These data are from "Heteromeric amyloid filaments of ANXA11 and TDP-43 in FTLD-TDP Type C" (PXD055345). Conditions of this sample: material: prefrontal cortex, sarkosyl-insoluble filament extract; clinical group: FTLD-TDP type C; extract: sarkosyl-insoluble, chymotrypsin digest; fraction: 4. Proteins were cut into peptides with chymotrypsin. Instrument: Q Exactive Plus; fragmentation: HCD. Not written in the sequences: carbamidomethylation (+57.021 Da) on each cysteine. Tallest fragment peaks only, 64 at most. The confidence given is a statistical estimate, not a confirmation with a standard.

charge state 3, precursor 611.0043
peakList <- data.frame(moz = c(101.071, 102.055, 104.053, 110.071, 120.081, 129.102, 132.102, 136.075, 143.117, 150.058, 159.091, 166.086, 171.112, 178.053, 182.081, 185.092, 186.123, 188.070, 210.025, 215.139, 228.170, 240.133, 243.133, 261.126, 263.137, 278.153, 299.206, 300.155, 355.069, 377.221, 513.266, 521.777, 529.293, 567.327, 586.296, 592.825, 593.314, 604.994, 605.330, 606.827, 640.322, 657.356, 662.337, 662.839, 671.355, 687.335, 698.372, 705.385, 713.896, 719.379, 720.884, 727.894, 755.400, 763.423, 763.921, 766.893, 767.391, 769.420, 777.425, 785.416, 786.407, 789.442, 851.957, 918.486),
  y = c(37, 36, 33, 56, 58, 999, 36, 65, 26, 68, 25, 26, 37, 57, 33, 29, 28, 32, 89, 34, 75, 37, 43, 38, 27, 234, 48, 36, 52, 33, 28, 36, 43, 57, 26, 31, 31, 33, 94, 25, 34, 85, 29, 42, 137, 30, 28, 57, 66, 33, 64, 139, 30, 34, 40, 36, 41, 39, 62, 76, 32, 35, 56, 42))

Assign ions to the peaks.
y1 (150.058); y2 (278.153); y3 (377.221); y7 (789.442); y8 (918.486); y13 2+ (766.893); y15 2+ (851.957); b2 (186.123); b3 (299.206); b5 (529.293); b6 (657.356); b7 (785.416); b9 2+ (521.777); b11 2+ (606.827); b12 2+ (671.355); b13 2+ (727.894); b14 2+ (777.425); y2-NH3 (261.126); b6-NH3 (640.322); b7-H2O (767.391); b9-NH3 2+ (513.266); b12-H2O 2+ (662.337); b12-NH3 2+ (662.839); b13-NH3 2+ (719.379); precursor-H2O 3+ (604.994); precursor-NH3 3+ (605.330); internal EGL (300.155); imm. Q (101.071); imm. E (102.055); imm. M (104.053)

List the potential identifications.
KGITEQQKEGLEIVKM 99%

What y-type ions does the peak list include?
y1, y2, y3, y7, y8, y13 and y15.

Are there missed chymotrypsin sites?
1 found, after L11.

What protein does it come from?
X-ray repair cross-complementing protein 5 (XRCC5, P13010), residues 195 to 210.

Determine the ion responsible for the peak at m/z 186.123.
The peak at m/z 186.123 is b2: the first 2 residues (KG), charge 1+.